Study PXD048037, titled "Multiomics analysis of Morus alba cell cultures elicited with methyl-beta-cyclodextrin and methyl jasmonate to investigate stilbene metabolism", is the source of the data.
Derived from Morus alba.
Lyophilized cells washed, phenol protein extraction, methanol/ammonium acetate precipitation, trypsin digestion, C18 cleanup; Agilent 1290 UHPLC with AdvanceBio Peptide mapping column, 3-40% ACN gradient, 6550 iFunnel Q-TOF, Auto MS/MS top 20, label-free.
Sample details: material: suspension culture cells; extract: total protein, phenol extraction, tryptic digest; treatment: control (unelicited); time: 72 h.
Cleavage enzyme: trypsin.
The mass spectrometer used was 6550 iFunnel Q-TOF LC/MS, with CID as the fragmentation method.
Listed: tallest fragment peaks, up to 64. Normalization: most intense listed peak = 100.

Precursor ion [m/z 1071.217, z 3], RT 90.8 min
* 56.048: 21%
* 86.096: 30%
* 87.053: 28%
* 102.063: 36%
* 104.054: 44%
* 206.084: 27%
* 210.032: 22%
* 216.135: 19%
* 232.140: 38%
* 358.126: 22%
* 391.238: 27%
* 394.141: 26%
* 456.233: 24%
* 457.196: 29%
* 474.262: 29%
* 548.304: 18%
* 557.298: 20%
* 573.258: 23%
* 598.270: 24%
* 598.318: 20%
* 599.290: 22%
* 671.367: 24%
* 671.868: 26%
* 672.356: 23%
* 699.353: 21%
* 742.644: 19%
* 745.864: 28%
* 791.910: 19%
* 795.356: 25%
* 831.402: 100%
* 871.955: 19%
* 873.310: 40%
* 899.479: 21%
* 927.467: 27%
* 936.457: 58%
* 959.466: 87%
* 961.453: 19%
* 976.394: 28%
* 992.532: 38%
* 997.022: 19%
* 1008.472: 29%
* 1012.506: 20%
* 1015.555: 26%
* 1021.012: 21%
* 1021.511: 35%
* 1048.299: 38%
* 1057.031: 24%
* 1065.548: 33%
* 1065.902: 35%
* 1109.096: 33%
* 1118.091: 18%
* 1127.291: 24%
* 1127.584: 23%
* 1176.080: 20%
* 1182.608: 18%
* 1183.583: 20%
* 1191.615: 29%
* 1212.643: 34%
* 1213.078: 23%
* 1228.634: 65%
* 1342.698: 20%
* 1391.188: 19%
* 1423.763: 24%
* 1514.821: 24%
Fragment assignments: {"232.140": "y2 +GR", "474.262": "y4 +EI", "831.402": "y7 +PME", "959.466": "y8 +Q", "1228.634": "y11 +GVI", "671.367": "y12^2 +I", "899.479": "y16^2", "557.298": "b11^2", "1212.643": "b12 +V", "672.356": "b13^2 +M", "1021.012": "b20^2", "548.304": "b11-H2O^2", "598.318": "b12-NH3^2", "699.353": "b14-NH3^2", "927.467": "b18-NH3^2", "1012.506": "b20-NH3^2", "1118.091": "b22-H2O^2", "1182.608": "b23-NH3^2", "1065.548": "parent-NH3^3", "86.096": "imm L/I", "104.054": "imm M", "671.868": "y12^2 M+1", "1021.511": "b20^2 M+1"}
Best candidate: SSIRPDTGLVSVMAVNNEIGVIQPMEEIGR (90%)
Mods: none
Molecular formula: C136H231N39O46S2
Calculated monoisotopic mass: 3210.6377 Da
Matched intensity: 42%
Cleavages seen: 11 of 29
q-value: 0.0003
Observed mass: 3210.629 Da
Order taken from the database: S1-S11, V15-E18, V21-I22, P24-E26, E27-I28, G29-R30